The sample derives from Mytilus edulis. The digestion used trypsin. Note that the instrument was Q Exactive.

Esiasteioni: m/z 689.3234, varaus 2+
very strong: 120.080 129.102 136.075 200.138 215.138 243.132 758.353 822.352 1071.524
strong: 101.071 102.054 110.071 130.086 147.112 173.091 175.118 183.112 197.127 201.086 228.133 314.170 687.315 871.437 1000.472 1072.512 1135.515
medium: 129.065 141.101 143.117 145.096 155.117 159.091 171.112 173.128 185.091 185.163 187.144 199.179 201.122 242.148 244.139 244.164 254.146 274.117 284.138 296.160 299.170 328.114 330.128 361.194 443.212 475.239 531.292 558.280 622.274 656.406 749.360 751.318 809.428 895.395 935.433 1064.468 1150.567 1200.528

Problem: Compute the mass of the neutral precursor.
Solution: The neutral mass is 1376.632 Da, from (m/z − 1.00728) × 2.

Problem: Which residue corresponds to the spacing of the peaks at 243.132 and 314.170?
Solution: Between the peaks lies a gap of 71.038, matching alanine (A), for which the residue mass is 71.037.

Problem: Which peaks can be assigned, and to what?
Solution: 175.118 -> y1 +R; 361.194 -> y2 +W; 475.239 -> y3 +N; 622.274 -> y4 +M[Oxidation]; 751.318 -> y5 +E; 822.352 -> y6 +A; 935.433 -> y7 +L; 1064.468 -> y8 +E; 1135.515 -> y9 +A; 243.132 -> b2 +LE; 314.170 -> b3 +A; 443.212 -> b4 +E; 687.315 -> y5-CH4SO; 758.353 -> y6-CH4SO; 871.437 -> y7-CH4SO; 1071.524 -> y9-CH4SO; 296.160 -> b3-H2O; 215.138 -> a2; 330.128 -> internal EAE; 102.054 -> Imm-E; 159.091 -> Imm-W

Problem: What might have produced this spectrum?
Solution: LEAELAEM[Oxidation]NWR
Probability: 99%
Other candidates: none in contention